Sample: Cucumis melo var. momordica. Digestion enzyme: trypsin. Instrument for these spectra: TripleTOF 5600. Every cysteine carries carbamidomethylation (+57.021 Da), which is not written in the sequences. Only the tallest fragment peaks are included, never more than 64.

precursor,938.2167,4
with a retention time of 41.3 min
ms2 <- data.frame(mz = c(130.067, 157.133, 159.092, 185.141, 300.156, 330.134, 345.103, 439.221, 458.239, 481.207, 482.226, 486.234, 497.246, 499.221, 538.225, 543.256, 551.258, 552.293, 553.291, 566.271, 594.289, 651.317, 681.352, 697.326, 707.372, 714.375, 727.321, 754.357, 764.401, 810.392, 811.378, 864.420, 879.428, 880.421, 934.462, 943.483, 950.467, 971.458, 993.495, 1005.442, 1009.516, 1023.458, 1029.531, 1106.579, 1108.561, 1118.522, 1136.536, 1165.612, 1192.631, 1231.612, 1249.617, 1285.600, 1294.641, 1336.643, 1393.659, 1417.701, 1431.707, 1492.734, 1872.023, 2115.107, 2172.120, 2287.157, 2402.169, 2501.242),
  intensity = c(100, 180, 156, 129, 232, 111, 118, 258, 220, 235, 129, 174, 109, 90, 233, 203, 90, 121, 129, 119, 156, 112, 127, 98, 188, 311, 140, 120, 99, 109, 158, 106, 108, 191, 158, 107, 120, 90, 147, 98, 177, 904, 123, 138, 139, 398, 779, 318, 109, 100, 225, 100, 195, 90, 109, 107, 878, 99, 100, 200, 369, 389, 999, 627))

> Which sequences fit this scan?
ALDWGPGGGPDLIVDDGGDATLLIHEGVKAEEIYEK
Chance of being right: 99%

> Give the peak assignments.
2402.169	y22
1023.458	b11
1431.707	y12
1136.536	b12
2501.242	y23
1118.522	b12-H2O
2287.157	y21
2172.120	y20
1165.612	y10
439.221	y3
481.207	int. PGGGPD
300.156	b3
1249.617	b13
458.239	a4
543.256	b5
2115.107	y19
1294.641	y11
157.133	a2
1009.516	y8
486.234	b4
811.378	b9
159.092	immonium W
553.291	y14 3+
681.352	y5
1029.531	y18 2+
552.293	y4
754.357	b8
345.103	int. DDGG
810.392	y6
130.067	y2-NH3 2+
1231.612	b13-H2O
1872.023	y16
764.401	y13-NH3 2+
697.326	b7
1005.442	b11-H2O

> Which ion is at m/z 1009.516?
The identity of the m/z 1009.516 peak is y8: the last 8 residues (KAEEIYEK), charge 1+.

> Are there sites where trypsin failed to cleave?
The chain stayed uncut after K29, which makes 1.